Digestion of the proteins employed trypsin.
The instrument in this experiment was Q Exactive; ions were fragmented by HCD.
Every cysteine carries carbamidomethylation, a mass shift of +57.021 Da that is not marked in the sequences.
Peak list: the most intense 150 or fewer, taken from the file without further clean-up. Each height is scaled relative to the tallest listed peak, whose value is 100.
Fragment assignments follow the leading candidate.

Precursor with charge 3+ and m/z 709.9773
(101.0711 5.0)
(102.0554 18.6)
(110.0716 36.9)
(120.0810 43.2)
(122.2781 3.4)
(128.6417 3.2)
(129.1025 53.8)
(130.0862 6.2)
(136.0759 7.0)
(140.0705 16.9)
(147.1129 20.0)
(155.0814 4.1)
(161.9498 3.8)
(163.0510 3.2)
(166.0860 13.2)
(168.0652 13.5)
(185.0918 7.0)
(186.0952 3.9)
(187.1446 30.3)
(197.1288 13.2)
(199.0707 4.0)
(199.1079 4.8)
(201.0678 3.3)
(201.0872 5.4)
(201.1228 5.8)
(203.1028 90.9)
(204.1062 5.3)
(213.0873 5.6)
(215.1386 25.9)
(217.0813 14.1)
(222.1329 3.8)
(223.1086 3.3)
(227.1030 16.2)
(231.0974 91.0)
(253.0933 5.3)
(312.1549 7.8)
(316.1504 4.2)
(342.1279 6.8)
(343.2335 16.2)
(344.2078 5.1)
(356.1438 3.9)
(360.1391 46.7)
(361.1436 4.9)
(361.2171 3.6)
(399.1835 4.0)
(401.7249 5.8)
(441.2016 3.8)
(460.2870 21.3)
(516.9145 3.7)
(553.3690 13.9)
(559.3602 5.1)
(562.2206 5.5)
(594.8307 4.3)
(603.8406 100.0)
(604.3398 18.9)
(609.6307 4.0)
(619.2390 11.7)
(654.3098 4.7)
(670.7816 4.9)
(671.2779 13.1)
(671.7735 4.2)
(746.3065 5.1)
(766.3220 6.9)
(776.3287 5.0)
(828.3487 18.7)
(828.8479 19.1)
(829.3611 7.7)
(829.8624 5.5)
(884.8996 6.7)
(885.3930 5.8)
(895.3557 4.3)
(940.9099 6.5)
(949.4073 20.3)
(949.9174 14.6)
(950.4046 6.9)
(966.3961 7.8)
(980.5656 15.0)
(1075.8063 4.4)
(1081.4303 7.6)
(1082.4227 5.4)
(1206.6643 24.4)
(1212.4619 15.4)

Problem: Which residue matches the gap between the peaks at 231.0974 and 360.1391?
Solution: Gap: 129.0417 | Match: glutamate (E) | Residue mass: 129.0426

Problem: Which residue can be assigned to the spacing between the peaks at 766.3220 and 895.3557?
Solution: It works out to 129.0337, which fits glutamate (E) (residue mass 129.0426).

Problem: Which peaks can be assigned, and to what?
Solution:
102.0554 → immonium E
110.0716 → immonium H
120.0810 → immonium F
166.0860 → y1
199.0707 → internal-SE-18
201.0872 → internal-AE
201.1228 → internal-IS
203.1028 → a2
204.1062 → a2 13C
213.0873 → b2-18
217.0813 → internal-SE
223.1086 → y2
231.0974 → b2
253.0933 → internal-HD
316.1504 → internal-SEV
342.1279 → b3-18
360.1391 → b3
361.1436 → b3 13C
562.2206 → y5
619.2390 → y6
670.7816 → y12(2+)
671.2779 → b6-18
766.3220 → y7
776.3287 → y14-17(2+)
828.3487 → y15(2+)
828.8479 → y15(2+) 13C
884.8996 → y16(2+)
895.3557 → y8
940.9099 → y17-17(2+)
949.4073 → y17(2+)
949.9174 → y17(2+) 13C
966.3961 → y9
1081.4303 → y10
1212.4619 → y11

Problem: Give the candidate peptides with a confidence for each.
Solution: TEEISEVKMDAEFGHDSGF - firm

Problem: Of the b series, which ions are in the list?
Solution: b2 and b3.

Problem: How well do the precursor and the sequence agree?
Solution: m/z calculated: 709.9774. Resulting error: -0.1 ppm.

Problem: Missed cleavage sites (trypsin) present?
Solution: The enzyme failed to cut after K8, giving a count of 1.